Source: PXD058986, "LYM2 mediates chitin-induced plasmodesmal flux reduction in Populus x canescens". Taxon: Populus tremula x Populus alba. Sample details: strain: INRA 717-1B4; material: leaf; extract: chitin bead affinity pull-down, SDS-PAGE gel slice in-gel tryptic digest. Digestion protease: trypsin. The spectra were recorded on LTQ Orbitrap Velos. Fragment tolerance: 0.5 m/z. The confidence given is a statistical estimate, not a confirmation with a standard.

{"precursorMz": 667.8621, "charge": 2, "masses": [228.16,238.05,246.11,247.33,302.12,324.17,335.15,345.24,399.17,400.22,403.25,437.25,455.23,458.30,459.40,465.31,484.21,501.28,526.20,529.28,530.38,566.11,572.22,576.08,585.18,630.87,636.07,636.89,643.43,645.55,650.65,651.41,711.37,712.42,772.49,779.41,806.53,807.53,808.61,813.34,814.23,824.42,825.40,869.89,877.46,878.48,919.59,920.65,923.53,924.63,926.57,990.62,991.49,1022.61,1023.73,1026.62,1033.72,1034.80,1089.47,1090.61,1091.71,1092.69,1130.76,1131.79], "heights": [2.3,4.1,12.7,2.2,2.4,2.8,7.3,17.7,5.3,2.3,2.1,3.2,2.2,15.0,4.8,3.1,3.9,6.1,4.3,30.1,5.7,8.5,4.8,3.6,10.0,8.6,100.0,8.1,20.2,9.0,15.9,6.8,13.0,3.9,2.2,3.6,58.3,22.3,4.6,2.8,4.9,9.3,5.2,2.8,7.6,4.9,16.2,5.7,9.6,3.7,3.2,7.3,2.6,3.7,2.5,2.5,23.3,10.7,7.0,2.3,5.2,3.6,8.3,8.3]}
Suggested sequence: [+57.0215]-M[+15.9949]PNIYNALVVK (confidence 0.90)
Modified residues: carbamidomethylation on the N-terminus and oxidation on M1
Chemical formula: C60H99N15O17S
Monoisotopic mass: 1333.7064 Da
Matched intensity: 50%
Bond coverage: 8 of 10
What each peak is: y7 806.53, b4 or y5 529.28, y9 1033.72, y7 13C 807.53, y6 643.43, y3 345.24, y8 919.59, y4 458.30, y2 246.11, y9 13C 1034.80, y10 2+ 566.11, y10 1130.76, b7 877.46, b8 990.62, b9 1089.47, a4 501.28, y8 13C 920.65, b3-NH3 399.17, b7 13C 878.48, y4 13C 459.40, b8 13C 991.49, b2 302.12, y2-H2O 228.16, b9 13C 1090.61